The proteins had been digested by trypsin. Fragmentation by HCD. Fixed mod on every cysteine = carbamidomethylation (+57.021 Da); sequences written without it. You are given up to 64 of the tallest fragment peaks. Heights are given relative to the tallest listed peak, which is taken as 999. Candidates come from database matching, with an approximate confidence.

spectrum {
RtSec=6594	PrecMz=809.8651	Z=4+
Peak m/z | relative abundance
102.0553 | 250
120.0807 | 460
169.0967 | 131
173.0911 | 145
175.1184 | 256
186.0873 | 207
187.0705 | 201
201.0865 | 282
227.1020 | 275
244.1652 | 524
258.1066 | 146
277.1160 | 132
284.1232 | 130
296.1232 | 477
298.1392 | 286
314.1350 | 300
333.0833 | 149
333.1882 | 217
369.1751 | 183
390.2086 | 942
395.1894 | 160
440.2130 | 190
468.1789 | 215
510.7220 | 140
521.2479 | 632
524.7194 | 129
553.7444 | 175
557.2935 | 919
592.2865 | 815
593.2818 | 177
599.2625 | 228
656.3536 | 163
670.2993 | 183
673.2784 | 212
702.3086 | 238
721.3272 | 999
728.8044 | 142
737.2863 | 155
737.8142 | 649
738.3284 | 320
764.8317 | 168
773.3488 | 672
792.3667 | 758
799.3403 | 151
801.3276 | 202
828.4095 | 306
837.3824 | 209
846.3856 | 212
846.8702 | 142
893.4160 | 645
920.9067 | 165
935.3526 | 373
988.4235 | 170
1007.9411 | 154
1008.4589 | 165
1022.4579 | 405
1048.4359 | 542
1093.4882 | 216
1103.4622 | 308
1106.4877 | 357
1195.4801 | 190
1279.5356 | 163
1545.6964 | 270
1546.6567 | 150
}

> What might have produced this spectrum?
GQEEQPTHQAPAEAAPESVGEAETAEAMGSAR
Estimated confidence: 99%

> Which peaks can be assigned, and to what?
175.1184: y1; 333.1882: y3; 390.2086: y4; 521.2479: y5; 592.2865: y6; 721.3272: y7; 792.3667: y8; 893.4160: y9; 1022.4579: y10; 1093.4882: y11; 1279.5356: y13; 846.3856: y17++; 186.0873: b2; 1106.4877: b10; 553.7444: b10++; 702.3086: b13++; 1545.6964: b15; 773.3488: b15++; 1007.9411: b20++; 837.3824: y17-H2O++; 1008.4589: y21-H2O++; 764.8317: b15-NH3++; 920.9067: b18-H2O++; 169.0967: internal AP; 173.0911: internal TA; 187.0705: internal GE; 201.0865: internal AE; 227.1020: internal PE; 258.1066: internal QE; 296.1232: internal PES-H2O; 298.1392: internal PAE; 314.1350: internal PES; 369.1751: internal APAE; 440.2130: internal PAEAA; 599.2625: internal PESVGE; 102.0553: Imm-E

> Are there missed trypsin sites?
Count: 0.

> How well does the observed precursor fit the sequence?
The expected m/z is 809.8654, making the error -0.3 ppm.